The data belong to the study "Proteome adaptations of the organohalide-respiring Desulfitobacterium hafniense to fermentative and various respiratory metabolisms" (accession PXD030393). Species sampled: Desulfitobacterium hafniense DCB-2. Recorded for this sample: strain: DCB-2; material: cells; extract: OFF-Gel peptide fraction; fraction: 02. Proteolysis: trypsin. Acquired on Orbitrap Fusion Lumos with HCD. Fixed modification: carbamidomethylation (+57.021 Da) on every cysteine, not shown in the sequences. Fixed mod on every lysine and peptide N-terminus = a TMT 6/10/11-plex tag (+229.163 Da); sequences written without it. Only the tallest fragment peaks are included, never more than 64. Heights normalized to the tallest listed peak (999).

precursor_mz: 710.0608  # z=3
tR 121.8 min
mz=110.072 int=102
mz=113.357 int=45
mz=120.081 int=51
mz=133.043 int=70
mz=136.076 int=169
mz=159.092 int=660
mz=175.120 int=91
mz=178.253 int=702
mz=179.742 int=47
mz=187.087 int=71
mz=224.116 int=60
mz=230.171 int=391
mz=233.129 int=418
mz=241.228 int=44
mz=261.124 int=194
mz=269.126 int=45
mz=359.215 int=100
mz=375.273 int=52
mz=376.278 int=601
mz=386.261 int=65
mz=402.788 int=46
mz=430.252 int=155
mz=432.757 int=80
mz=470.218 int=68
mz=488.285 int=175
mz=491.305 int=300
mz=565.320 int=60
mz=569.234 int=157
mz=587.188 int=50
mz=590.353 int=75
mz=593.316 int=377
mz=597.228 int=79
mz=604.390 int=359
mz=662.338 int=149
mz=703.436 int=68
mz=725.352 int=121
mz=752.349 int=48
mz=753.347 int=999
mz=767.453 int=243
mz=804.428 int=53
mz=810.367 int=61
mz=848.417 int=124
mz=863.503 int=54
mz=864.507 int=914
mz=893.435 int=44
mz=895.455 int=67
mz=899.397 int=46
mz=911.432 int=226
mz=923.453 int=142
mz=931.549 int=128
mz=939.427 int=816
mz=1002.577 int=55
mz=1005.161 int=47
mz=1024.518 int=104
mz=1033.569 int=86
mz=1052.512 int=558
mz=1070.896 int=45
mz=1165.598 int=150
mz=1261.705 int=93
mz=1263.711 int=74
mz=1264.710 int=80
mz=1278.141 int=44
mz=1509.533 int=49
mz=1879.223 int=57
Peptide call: EAYCWLLVPYIDK
Confidence in the match: almost certain, 99%
Elemental formula: C96[13C]8H156N18[15N]2O25S
Calculated mass: 2127.1480 Da
Mass error: +5.9 ppm
Neutral mass: 2127.161 Da
Residues the ladder does not order: none
Ions assigned: b4+ = 753.347; y5+ = 864.507; b5+ = 939.427; W immonium = 159.092; y1+ = 376.278; b6+ = 1052.512; int(PY-CO) = 233.129; tag ion = 230.171; b3+ = 593.316; y3+ = 604.390; y2+ = 491.305; y4+ = 767.453; a5+ = 911.432; int(PY) = 261.124; Y immonium = 136.076; b2+ = 430.252; b7+ = 1165.598; a4+ = 725.352; a6+ = 1024.518; b1+ = 359.215; y5++ = 432.757; C(cam) immonium = 133.043; a3+ = 565.320